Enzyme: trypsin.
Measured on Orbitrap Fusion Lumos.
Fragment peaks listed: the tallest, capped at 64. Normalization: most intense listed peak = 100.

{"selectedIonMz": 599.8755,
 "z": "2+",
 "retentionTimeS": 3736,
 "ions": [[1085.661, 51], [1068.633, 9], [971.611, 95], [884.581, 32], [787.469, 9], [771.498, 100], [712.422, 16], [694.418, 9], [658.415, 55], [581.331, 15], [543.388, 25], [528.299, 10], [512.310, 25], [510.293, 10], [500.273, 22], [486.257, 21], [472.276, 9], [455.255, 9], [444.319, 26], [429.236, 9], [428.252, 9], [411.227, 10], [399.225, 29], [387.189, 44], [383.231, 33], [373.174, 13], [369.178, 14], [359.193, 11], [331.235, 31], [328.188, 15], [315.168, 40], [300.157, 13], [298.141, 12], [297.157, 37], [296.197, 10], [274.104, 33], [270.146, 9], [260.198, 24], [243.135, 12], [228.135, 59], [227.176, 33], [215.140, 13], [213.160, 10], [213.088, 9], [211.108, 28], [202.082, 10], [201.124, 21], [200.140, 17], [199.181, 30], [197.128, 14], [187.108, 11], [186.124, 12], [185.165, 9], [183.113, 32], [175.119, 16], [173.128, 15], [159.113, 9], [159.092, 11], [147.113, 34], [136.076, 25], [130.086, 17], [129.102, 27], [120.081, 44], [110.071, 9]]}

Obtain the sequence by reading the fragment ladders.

The 2+ precursor at m/z 599.8755 corresponds to a neutral mass of 1197.736 Da.

y-ion series, C-terminus onward, starting at 19.018 (water plus a proton):
y1 147.113: +128.095 = K
y2 260.198: +113.085 = L/I
y3 331.235: +71.037 = A
y4 444.319: +113.084 = L/I
y5 543.388: +99.069 = V
y6 658.415: +115.027 = D
y7 771.498: +113.083 = L/I
y8 884.581: +113.083 = L/I
y9 971.611: +87.030 = S
y10 1085.661: +114.050 = N
Final y -> MH+: 113.08 = L/I

From a start of one proton (1.007), the b ions read from the N-terminal end:
b2 228.135: +227.128 = a gap that fits A + R, or L/I + N, or Q + V (order open)
b3 315.168: +87.033 = S
b4 428.252: +113.084 = L/I

Peptide matched to the spectrum: INSLLDVLAIK, computed mass 1197.733 Da. The mass differences alone cannot distinguish L from I.

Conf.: very high, 99%
Annotated peaks: 129.10 -> y1-H2O, 130.09 -> y1-NH3, 147.11 -> y1, 173.13 -> internal SL-CO, 183.11 -> internal SL-H2O, 185.17 -> internal VL-CO, 199.18 -> internal LL-CO, 200.14 -> a2, 201.12 -> internal SL, 202.08 -> internal NS, 211.11 -> b2-NH3, 213.16 -> internal VL, 227.18 -> internal LL, 228.14 -> b2, 260.20 -> y2, 297.16 -> b3-H2O, 298.14 -> b3-NH3, 315.17 -> b3, 328.19 -> internal LDV, 331.24 -> y3, 399.23 -> internal DVLA, 411.23 -> b4-NH3, 428.25 -> b4, 429.24 -> internal SLLD, 444.32 -> y4, 543.39 -> y5, 658.42 -> y6, 771.50 -> y7, 884.58 -> y8, 971.61 -> y9, 1068.63 -> y10-NH3, 1085.66 -> y10